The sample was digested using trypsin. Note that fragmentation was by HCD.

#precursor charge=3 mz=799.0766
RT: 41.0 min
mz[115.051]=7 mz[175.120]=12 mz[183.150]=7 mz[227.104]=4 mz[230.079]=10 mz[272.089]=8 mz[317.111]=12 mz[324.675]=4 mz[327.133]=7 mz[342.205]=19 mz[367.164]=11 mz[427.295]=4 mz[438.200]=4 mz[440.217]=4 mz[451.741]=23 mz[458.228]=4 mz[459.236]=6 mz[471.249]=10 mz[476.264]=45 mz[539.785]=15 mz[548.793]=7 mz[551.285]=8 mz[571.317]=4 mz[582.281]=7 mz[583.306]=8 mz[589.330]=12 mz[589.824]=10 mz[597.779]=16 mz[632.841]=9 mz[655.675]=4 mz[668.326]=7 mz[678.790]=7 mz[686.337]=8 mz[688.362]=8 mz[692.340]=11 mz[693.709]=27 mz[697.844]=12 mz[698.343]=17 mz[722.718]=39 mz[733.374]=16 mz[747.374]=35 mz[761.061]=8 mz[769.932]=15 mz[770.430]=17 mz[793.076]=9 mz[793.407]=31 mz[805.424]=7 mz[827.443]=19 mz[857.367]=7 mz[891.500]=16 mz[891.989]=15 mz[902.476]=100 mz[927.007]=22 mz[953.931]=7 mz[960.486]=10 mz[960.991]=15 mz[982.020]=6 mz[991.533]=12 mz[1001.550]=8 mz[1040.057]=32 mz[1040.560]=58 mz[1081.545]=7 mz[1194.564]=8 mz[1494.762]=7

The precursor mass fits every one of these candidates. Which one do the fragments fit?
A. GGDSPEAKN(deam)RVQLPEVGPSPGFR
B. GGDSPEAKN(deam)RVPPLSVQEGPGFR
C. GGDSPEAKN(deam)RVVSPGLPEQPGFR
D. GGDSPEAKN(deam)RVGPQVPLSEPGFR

Selected: D, GGDSPEAKN(deam)RVGPQVPLSEPGFR.

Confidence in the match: 0.95
Peak identities:
115.051,b2
175.120,y1
227.104,int PE
230.079,b3
317.111,b4
451.741,y8++
459.236,y4-NH3
476.264,y4
692.340,y6
697.844,b14++
698.343,b14++ isotope
722.718,y20+++
747.374,b15++
761.061,y21+++
769.932,y14++
770.430,y14++ isotope
793.076,precursor-H2O+++
793.407,precursor-NH3+++
805.424,y7
827.443,y15++
857.367,b9
891.500,y16++
902.476,y8
927.007,y17++
960.486,b19++
960.991,b19++ isotope
991.533,y18++
1001.550,y9
1040.057,y19++
1040.560,y19++ isotope